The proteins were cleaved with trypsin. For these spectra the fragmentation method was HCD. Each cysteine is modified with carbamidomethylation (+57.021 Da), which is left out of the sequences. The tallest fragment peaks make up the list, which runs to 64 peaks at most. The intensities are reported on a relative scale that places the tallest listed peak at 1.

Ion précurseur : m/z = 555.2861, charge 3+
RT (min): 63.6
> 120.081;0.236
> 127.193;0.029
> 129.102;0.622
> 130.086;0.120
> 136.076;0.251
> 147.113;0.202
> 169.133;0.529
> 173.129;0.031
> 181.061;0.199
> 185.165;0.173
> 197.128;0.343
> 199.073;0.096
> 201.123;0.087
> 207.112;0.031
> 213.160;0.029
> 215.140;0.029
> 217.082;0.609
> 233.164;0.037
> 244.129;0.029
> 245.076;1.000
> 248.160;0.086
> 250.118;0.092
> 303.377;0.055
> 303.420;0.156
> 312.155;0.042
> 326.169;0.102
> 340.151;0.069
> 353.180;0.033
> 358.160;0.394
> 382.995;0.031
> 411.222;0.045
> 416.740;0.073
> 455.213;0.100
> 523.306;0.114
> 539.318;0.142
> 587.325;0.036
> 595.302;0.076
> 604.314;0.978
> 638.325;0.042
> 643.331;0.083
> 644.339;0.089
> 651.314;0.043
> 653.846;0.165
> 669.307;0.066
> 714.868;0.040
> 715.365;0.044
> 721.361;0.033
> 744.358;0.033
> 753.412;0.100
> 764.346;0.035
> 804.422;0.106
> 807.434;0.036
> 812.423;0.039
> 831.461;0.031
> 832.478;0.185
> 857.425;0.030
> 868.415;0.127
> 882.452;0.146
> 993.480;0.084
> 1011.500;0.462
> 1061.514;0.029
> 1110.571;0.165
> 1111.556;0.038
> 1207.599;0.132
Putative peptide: DELVPVEEVDKYTK, very strong
Monoisotopic mass: 1662.8352 Da
Share of listed intensity explained: 73%
Cleavages seen: 11 of 13
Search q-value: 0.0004
Observed mass: 1662.836 Da
Stretches of unproven order: D1-E2, V9-D10
Peaks accounted for: y1-H2O (129.102); y1-NH3 (130.086); imm(Y) (136.076); y1 (147.113); int. VP-CO (169.133); int. LV-CO (185.165); int. VP (197.128); int. LV (213.160); a2 (217.082); int. DK (244.129); b2 (245.076); y2 (248.160); int. PVE (326.169); b3-H2O (340.151); b3 (358.160); y3 (411.222); int. PVEE (455.213); y4 (539.318); y10-H2O++ (595.302); y10++ (604.314); y11++ (653.846); int. PVEEVD (669.307); y6 (753.412); y7 (882.452); y8-H2O (993.480); y8 (1011.500); y9 (1110.571)